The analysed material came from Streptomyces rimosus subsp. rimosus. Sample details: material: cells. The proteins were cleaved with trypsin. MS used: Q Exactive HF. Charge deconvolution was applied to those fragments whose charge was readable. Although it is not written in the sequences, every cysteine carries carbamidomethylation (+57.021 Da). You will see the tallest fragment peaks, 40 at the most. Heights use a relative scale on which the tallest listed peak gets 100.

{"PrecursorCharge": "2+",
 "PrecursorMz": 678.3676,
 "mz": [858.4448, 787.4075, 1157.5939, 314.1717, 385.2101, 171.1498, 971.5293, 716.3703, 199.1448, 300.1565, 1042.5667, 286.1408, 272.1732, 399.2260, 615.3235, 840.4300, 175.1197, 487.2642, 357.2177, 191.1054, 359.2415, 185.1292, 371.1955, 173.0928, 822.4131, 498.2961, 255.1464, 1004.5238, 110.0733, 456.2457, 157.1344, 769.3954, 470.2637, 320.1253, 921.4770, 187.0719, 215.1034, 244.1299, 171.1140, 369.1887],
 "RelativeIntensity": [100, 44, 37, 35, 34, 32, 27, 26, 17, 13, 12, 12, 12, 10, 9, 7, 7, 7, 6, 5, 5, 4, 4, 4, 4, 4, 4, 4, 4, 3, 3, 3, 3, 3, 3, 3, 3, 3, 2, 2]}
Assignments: 157.1344 int. AI-28, 171.1498 a2, 173.0928 int. AT, 175.1197 y1, 185.1292 int. AI, 187.0719 int. DA, 199.1448 b2, 215.1034 int. VD, 244.1299 int. AAT, 255.1464 y2-17, 272.1732 y2, 286.1408 int. VDA, 300.1565 int. DAI, 314.1717 b3, 369.1887 y3-17, 371.1955 int. DAIA, 385.2101 b4, 399.2260 int. VDAI, 487.2642 y4, 498.2961 b5, 615.3235 y5, 716.3703 y6, 769.3954 y7-18, 787.4075 y7, 840.4300 y8-18, 858.4448 y8, 971.5293 y9, 1042.5667 y10, 1157.5939 y11
First choice: VVDAIAATQTNPR
Confidence: very high, 99%
Formula: C57H98N18O20
Theoretical neutral mass: 1354.7205 Da
Share of listed intensity explained: 92%
Backbone bonds with an ion: 10 of 12
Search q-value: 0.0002
From protein: Peptidyl-prolyl cis-trans isomerase (cypB, A0ABY3Z7H8)
Residues the ladder does not order: T10-N11